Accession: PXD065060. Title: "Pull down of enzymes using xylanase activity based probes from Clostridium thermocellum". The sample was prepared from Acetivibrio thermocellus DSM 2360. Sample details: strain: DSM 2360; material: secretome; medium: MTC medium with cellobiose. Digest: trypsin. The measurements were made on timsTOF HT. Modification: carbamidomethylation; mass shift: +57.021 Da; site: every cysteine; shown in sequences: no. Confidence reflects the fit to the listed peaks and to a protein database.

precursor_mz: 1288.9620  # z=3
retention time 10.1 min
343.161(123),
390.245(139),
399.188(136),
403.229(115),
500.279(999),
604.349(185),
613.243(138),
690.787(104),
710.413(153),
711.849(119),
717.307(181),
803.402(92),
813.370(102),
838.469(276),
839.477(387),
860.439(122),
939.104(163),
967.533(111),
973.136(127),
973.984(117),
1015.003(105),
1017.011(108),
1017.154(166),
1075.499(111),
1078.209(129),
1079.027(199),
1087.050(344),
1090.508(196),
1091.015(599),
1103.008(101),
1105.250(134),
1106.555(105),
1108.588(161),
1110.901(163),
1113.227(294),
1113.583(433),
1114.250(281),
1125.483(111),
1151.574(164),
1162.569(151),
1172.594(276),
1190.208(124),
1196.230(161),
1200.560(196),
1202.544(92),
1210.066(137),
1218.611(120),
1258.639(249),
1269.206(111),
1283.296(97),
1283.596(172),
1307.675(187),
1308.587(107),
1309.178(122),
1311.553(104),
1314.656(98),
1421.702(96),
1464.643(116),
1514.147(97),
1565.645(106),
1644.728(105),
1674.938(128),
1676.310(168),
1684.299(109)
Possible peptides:
  ESDINASGTTFQVTLEPQSVTTFVGGGSSEPQIPVER 0.60
Neutral mass: 3863.864 Da
Ion assignments: 403.229 is y3; 500.279 is y4; 838.469 is y7; 967.533 is y8; 973.984 is y19++; 1307.675 is y25++; 717.307 is b7; 613.243 is b6-NH3; 1283.296 is p-NH3+++